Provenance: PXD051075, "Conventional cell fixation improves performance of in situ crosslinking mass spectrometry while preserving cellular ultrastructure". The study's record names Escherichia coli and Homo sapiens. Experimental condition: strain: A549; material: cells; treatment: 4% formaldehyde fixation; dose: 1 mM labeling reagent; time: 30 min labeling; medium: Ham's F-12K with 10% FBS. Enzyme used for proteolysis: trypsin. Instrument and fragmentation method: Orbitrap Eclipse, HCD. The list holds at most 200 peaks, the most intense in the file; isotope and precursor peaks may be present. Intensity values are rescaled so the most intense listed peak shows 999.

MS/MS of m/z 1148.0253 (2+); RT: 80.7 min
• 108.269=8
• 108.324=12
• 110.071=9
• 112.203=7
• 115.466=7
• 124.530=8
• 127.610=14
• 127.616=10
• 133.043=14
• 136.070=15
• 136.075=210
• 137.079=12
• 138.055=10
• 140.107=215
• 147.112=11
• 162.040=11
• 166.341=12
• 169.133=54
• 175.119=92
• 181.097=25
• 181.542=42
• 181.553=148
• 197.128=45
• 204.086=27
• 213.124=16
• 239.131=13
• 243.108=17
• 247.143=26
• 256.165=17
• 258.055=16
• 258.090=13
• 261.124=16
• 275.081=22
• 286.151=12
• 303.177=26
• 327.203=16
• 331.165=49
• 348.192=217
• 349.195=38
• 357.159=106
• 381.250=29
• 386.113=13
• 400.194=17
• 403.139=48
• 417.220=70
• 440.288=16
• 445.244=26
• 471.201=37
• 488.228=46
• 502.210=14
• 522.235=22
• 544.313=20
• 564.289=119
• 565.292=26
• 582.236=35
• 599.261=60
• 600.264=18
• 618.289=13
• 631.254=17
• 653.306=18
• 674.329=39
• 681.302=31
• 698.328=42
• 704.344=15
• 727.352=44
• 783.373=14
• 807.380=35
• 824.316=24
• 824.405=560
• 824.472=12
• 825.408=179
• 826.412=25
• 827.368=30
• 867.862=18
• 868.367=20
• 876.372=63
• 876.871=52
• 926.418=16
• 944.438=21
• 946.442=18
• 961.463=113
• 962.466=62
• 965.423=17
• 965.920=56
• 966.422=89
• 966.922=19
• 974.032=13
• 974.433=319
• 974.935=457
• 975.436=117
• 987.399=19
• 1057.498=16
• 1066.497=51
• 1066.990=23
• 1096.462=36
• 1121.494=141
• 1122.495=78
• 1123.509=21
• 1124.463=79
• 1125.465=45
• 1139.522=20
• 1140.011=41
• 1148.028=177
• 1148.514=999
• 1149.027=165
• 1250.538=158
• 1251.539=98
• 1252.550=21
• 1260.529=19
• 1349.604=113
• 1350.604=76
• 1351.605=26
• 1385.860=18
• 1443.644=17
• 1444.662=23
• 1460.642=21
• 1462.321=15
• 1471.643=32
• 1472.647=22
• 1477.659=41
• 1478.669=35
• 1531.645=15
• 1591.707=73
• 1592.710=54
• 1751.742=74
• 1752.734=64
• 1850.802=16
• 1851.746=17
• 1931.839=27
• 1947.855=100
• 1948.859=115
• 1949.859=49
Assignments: 110.071 immonium H, 133.043 immonium C(cam), 136.075 immonium Y, 137.079 immonium Y iso1, 169.133 internal-PV-CO, 175.119 y1+, 197.128 internal-PV, 243.108 internal-NQ, 261.124 internal-PY, 275.081 internal-C(cam)N, 286.151 y2-NH3+, 303.177 y2+, 331.165 b2-NH3+, 348.192 b2+, 349.195 b2+ iso1, 357.159 internal-PVC(cam), 381.250 internal-K(prop)PV, 400.194 y3-NH3+, 403.139 internal-C(cam)NQ, 417.220 y3+, 445.244 b3+, 471.201 internal-PVC(cam)N, 502.210 internal-VC(cam)NQ, 522.235 internal-PYFN, 544.313 b4+, 564.289 y4+, 565.292 y4+ iso1, 599.261 internal-PVC(cam)NQ, 600.264 internal-PVC(cam)NQ iso1, 698.328 internal-PVC(cam)NQV, 704.344 b5+, 727.352 y5+, 807.380 y6-NH3+, 824.405 y6+, 825.408 y6+ iso1, 826.412 y6+ iso2, 867.862 y13-NH3++, 868.367 y13-NH3++ iso1, 876.372 y13++, 876.871 y13++ iso1, 944.438 y7-NH3+, 946.442 b7+, 961.463 y7+, 962.466 y7+ iso1, 965.423 y15-H2O++, 965.920 y15-NH3++, 966.422 y15-NH3++ iso1, 966.922 y15-NH3++ iso2, 974.433 y15++, 974.935 y15++ iso1, 975.436 y15++ iso2, 1057.498 y16-H2O++, 1066.497 y16++, 1066.990 y16++ iso1, 1121.494 y8+, 1122.495 y8+ iso1, 1139.522 precursor-NH3++, 1148.028 precursor++, 1250.538 y9+, 1251.539 y9+ iso1, 1252.550 y9+ iso2, 1349.604 y10+, 1350.604 y10+ iso1, 1351.605 y10+ iso2, 1443.644 a11+, 1460.642 y11-NH3+, 1471.643 b11+, 1472.647 b11+ iso1, 1477.659 y11+, 1478.669 y11+ iso1, 1591.707 y12+, 1592.710 y12+ iso1, 1751.742 y13+, 1752.734 y13+ iso1, 1850.802 y14+, 1947.855 y15+, 1948.859 y15+ iso1, 1949.859 y15+ iso2
Proposed peptide: YK(prop)PVC(cam)NQVEC(cam)HPYFNQR
Reliability: 0.90
Other candidates: nothing close
Modifications: propionylation on K2, carbamidomethylation on C5 and carbamidomethylation on C10
Elemental formula: C101H147N29O29S2
Calculated monoisotopic mass: 2294.0361 Da
Precursor error: -0.0 ppm
Share of listed intensity explained: 68%
Cleavages seen: 16 of 16
Precursor neutral mass: 2294.036 Da
Residues the ladder does not order: none